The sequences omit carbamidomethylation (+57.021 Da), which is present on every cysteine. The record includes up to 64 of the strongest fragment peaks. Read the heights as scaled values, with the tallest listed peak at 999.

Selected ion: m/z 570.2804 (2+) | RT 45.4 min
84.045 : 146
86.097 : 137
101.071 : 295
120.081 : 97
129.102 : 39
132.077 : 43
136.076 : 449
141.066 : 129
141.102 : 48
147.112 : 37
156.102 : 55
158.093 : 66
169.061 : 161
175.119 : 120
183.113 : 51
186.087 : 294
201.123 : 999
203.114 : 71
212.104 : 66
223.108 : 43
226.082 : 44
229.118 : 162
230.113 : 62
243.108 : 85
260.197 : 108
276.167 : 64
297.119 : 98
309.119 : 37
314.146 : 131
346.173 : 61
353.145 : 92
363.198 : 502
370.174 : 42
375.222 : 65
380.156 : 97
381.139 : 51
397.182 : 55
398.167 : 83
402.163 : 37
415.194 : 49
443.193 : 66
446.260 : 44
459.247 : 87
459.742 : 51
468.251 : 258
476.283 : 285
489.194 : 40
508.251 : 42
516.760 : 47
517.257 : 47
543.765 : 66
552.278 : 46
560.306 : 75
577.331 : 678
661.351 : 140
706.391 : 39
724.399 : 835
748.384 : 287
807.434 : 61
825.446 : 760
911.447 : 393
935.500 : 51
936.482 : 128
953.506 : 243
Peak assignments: 147.112 is y1 | 260.197 is y2 | 375.222 is y3 | 446.260 is y4 | 560.306 is y5 | 661.351 is y6 | 748.384 is y7 | 911.447 is y8 | 229.118 is b2 | 129.102 is y1-H2O | 201.123 is a2 | 402.163 is internal TNAD | 86.097 is imm. L/I | 136.076 is imm. Y
Rank 1: DIYSTNADLK
How sure: 99%
Modified residues: none
Elemental formula: C49H78N12O19
Precursor error: -3.8 ppm
Share of listed intensity explained: 30%
Backbone bonds with an ion: 8 of 9
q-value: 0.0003
Organism: Segatella baroniae
Likely interfering peptide: ANQTFTISTR/2 at m/z 569.80, with 175.119 is y1 | 186.087 is b2 | 276.167 is y2 | 314.146 is b3 | 363.198 is y3 | 415.194 is b4 | 476.283 is y4 | 577.331 is y5 | 724.399 is y6 | 825.446 is y7 | 953.506 is y8

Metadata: The sample comes from Segatella baroniae B14. Experimental condition: strain: B14; material: cells; medium: M2-B. Cleaved with trypsin. Mass spectrometer: Q Exactive HF. Fragmentation method: HCD.